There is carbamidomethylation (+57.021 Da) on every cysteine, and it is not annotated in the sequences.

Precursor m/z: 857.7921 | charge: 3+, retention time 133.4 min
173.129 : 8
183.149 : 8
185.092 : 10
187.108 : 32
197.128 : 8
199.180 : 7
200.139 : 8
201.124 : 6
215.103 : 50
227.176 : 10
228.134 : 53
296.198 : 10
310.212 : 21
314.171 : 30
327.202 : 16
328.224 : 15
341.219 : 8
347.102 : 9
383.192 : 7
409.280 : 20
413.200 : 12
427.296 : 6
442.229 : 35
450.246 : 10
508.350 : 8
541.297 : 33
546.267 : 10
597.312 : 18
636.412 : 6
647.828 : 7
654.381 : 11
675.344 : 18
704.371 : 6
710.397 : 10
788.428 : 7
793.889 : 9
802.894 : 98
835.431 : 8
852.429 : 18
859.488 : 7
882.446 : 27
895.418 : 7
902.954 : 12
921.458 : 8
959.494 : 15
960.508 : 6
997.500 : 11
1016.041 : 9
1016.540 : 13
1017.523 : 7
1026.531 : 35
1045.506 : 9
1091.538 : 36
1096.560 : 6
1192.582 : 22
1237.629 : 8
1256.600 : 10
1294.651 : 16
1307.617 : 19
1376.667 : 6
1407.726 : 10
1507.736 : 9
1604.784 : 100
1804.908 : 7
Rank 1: DVVQVIITVPSLDTPVCETETKK (prob. 0.99)
Elemental formula: C112H191N27O39S
Precursor error: +1.2 ppm
Backbone bonds with an ion: 13 of 22
From protein: Thiol peroxidase (tpx, O66780)
Protein positions: 45-67
Taxon: Aquifex aeolicus
Precursor neutral mass: 2570.354 Da
Residues whose order the peaks leave open: D1-V2, S11-L12, P15-V16, C17-K23
Labelled peaks: 173.13 (int TV-CO), 185.09 (int PS), 187.11 (a2+), 197.13 (int VP), 199.18 (int II-CO), 200.14 (int VQ-CO), 201.12 (int TV), 215.10 (b2+), 227.18 (int II), 228.13 (int VQ), 310.21 (int IIT-H2O), 314.17 (b3+), 327.20 (int VVQ), 328.22 (int IIT), 341.22 (int QVI), 413.20 (int PSLD), 442.23 (b4+), 541.30 (b5+), 654.38 (b6+), 793.89 (y14-H2O++), 802.89 (y14++), 852.43 (y15++), 895.42 (y7+), 902.95 (y16++), 959.49 (y17++), 1016.04 (y18++), 1016.54 (y18++ M+1), 1091.54 (y9+), 1192.58 (y10+), 1307.62 (y11+), 1507.74 (y13+), 1604.78 (y14+), 1804.91 (y16+)
Apparently also in the isolation window: HAGAIFLGDYTTEPLGDYVLGPNHTLPTGGSTR (4+), giving 450.25 (b5+), 597.31 (b6+), 675.34 (y7+), 710.40 (b7+), 788.43 (y8+), 882.45 (b9+), 1026.53 (y10+), 1045.51 (b10+), 1237.63 (y12+), 1294.65 (y13+), 1407.73 (y14+)

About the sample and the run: The sample was sourced from Aquifex aeolicus. Experimental condition: strain: VF5; material: cells; medium: SME mineral medium with thiosulfate under H2/CO2; time: late exponential phase; extract: total protein extract (5% SDS), S-Trap digestion. The protease used was trypsin. MS/MS on Q Exactive, fragmentation by HCD.